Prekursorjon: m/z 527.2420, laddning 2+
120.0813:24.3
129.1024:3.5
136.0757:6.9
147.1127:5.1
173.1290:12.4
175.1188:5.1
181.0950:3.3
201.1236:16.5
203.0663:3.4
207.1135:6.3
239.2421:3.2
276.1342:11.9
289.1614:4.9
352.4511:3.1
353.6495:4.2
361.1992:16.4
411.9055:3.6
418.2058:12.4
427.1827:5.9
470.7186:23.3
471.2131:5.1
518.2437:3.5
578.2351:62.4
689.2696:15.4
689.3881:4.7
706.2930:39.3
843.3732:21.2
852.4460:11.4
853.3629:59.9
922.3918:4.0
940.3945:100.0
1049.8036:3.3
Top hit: ISFQC(cam)EGGR
Posterior probability: 99%
PTMs: carbamidomethylation on C5
Elemental formula: C43H68N14O15S
Monoisotopic mass: 1052.4709 Da
Mass error: -1.4 ppm
Explained intensity: 75%
Bond coverage: 7 of 8
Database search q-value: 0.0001
Neutral mass: 1052.469 Da
Identified fragments:
* 175.12 = y1
* 289.16 = y3
* 418.21 = y4
* 578.24 = y5
* 706.29 = y6
* 353.65 = y6++
* 853.36 = y7
* 427.18 = y7++
* 940.39 = y8
* 201.12 = b2
* 689.27 = y6-NH3
* 922.39 = y8-H2O
* 173.13 = a2
* 276.13 = int(FQ)
* 120.08 = imm. F

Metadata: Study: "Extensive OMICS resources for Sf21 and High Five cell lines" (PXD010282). Species listed for the study: Spodoptera frugiperda and Trichoplusia ni. Recorded for this sample: strain: High Five; material: cells; extract: tryptic peptides, high pH reversed-phase prefractionated; method: MaxQuant Andromeda peak list, HCD FTMS. The peptides come from proteins digested with trypsin. Peaks come from MaxQuant's processed lists, in which most multiply charged fragments are given as 1+.